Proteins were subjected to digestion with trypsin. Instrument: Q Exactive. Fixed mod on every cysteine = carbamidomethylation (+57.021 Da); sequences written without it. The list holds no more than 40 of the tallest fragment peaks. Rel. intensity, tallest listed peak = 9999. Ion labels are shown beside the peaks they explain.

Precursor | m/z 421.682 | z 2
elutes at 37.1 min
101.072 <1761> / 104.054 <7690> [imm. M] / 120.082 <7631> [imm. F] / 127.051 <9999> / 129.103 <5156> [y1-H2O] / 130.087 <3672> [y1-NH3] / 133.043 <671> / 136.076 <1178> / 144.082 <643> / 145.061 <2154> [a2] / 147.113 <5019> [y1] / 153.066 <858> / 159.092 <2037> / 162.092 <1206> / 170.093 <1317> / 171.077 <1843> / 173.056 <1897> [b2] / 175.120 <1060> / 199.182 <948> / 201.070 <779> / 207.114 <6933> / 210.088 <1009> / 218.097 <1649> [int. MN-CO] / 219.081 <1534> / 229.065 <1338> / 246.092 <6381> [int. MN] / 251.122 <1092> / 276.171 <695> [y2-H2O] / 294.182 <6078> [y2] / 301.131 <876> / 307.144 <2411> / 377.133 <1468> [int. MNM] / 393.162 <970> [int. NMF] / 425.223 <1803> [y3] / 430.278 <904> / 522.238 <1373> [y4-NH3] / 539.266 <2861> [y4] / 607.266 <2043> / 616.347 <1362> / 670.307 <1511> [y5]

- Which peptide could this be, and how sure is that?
  GDMNMFK
Match confidence: confident, 99%

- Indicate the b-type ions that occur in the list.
  b2.